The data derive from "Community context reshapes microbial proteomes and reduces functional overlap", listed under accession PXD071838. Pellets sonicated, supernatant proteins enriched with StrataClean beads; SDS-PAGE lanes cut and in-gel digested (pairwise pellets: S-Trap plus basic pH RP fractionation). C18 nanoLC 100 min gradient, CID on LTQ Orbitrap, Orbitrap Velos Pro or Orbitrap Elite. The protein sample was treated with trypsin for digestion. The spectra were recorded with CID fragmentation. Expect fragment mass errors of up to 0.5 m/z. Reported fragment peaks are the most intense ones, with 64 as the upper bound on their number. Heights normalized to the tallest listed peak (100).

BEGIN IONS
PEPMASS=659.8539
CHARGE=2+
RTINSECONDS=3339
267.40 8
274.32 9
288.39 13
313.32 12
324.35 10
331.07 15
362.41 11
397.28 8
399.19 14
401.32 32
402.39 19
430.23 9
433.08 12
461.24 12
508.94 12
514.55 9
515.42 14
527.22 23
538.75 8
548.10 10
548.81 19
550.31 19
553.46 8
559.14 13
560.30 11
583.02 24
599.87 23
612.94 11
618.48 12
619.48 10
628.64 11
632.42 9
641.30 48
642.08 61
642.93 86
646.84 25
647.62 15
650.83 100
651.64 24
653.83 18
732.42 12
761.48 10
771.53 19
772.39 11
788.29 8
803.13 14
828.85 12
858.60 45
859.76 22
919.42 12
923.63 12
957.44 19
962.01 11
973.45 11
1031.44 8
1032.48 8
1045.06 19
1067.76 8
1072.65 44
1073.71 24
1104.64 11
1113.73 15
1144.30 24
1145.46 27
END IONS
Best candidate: M[Oxidation]VDVSQELIIR
Posterior probability: 0.99
Mods: oxidation on M1
Molecular formula: C56H99N15O19S
Theoretical neutral mass: 1317.6962 Da
Precursor mass error: -2.3 ppm
Matched intensity: 31%
Cleavages seen: 7 of 10
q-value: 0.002
Neutral mass: 1317.693 Da
Residues the ladder does not order: M1-V2, Q6-E7, I10-R11
Interpreted peaks: 288.39: y2; 401.32: y3; 461.24: b4; 514.55: y4; 548.10: b5; 650.83: precursor-H2O²⁺; 771.53: y6; 772.39: y6 13C; 788.29: b7-NH3; 858.60: y7; 859.76: y7 13C; 957.44: y8; 1031.44: b9; 1072.65: y9; 1073.71: y9 13C